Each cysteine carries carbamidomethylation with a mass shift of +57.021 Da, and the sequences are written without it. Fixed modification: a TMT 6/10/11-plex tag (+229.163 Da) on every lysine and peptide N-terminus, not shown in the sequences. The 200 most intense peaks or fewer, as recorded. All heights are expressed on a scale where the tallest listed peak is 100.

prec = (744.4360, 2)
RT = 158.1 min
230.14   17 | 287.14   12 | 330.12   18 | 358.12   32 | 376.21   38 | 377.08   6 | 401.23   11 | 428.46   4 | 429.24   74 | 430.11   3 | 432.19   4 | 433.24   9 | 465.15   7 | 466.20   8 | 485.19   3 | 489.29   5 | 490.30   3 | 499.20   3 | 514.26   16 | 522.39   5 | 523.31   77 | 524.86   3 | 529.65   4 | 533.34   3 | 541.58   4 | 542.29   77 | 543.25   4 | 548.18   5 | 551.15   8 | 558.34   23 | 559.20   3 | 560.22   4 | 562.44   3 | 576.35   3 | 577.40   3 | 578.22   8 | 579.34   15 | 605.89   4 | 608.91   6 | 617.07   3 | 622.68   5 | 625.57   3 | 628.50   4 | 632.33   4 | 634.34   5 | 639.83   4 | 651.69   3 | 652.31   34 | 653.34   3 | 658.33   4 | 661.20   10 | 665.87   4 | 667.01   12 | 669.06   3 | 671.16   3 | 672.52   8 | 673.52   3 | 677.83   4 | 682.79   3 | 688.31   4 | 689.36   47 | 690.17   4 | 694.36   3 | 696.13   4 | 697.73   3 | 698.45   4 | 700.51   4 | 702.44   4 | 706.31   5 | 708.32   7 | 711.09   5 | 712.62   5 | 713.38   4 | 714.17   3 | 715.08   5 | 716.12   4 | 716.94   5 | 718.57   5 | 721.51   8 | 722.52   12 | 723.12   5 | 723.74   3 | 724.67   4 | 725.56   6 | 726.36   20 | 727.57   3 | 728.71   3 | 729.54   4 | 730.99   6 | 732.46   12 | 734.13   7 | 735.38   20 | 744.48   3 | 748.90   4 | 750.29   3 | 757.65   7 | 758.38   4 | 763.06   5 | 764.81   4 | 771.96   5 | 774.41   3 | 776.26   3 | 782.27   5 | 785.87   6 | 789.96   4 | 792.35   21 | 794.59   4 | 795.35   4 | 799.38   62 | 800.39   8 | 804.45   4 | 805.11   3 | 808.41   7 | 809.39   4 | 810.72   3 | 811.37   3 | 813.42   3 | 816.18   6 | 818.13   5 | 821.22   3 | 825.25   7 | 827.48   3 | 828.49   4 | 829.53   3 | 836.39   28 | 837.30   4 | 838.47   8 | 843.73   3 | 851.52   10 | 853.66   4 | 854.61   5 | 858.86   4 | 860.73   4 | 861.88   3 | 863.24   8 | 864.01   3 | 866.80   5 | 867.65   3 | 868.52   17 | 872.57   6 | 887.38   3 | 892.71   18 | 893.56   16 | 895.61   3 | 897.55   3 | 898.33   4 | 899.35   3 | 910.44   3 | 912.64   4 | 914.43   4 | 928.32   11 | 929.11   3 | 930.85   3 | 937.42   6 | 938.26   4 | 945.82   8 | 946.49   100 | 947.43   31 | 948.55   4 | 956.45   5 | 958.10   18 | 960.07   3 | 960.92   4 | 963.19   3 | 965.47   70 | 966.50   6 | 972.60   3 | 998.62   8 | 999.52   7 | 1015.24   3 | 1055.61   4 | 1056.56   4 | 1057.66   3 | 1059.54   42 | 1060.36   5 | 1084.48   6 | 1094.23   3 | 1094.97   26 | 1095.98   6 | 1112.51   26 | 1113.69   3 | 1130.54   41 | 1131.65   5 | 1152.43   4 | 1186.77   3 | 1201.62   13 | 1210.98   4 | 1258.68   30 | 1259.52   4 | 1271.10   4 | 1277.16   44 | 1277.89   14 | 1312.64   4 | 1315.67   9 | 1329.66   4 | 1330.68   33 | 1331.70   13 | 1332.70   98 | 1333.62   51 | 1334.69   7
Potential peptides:
* GAAIFFEFK, probability 99%
Elemental formula: C68[13C]8H112N12[15N]2O16 | Calculated monoisotopic mass: 1486.8590 Da | Share of listed intensity explained: 44% | Bond coverage: 8 of 8 | Protein: Axin interactor, dorsalization-associated protein (AIDA, Q96BJ3) | Protein's organism: Homo sapiens | Observed mass: 1486.857 Da | Order taken from the database: none
Marked peaks: y5 = 946.49, y2 = 523.31, b4 = 542.29, b3 = 429.24, b7 = 965.47, y4 = 799.38, b5 = 689.36, y6 = 1059.54, y7 = 1130.54, y1 = 376.21, y3 = 652.31, b2 = 358.12, y5 M+1 = 947.43, b6 = 836.39, b8 = 1112.51, prec-H2O^2+ = 735.38, a2 = 330.12, a4 = 514.26, y8 = 1201.62, b1 = 287.14, a3 = 401.23, y4 M+1 = 800.39, b7 M+1 = 966.50, y1 M+1 = 377.08, y6 M+1 = 1060.36, y7 M+1 = 1131.65, y3-H2O = 634.34, b4 M+1 = 543.25, b6 M+1 = 837.30, b5 M+1 = 690.17, y3 M+1 = 653.34, b3 M+1 = 430.11, b8 M+1 = 1113.69

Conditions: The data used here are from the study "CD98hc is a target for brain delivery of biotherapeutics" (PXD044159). This one is from Homo sapiens. Proteins were cut into peptides with trypsin. Precursors were fragmented using CID; instrument: Orbitrap Fusion. Fragment tolerance: 0.5 m/z.